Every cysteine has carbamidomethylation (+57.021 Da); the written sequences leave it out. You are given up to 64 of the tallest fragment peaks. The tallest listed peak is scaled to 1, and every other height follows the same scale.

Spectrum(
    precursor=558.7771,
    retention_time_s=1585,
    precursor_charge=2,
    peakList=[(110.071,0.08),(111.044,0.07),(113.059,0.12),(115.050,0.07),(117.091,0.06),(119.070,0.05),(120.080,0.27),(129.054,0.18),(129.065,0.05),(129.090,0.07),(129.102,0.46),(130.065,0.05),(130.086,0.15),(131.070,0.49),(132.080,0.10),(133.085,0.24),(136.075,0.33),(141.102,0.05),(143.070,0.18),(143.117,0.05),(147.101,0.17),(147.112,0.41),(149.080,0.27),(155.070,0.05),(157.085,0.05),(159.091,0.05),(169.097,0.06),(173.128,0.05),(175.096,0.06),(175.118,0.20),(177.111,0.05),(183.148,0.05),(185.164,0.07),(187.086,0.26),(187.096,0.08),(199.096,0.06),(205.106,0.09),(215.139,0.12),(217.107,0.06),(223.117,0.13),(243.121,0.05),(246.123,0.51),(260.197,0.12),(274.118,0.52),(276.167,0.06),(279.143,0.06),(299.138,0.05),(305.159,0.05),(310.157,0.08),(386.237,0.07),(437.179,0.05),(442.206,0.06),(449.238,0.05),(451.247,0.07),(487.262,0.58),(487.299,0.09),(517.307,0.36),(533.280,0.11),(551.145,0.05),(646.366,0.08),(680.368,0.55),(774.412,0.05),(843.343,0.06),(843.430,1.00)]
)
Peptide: SWYYGAITR 99%
Explained intensity: 36%
Backbone bonds with an ion: 5 of 8
Protein: SH2/SH3 adapter protein dreadlocks (dock, Q8IPW2)
Position in protein: 447-455
Order taken from the database: S1-W2, G5-I7
Fragment assignments: 843.430 [y7], 680.368 [y6], 274.118 [b2], 246.123 [a2], 517.307 [y5], 136.075 [imm(Y)], 175.118 [y1], 276.167 [y2], 437.179 [b3], 159.091 [imm(W)]

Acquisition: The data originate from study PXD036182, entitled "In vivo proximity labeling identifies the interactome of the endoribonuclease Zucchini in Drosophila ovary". Sampled organism(s): Drosophila melanogaster. Experimental condition: material: ovary; extract: streptavidin-enriched biotinylated peptides. Proteins were cut into peptides with trypsin. Acquired on Orbitrap Eclipse with HCD.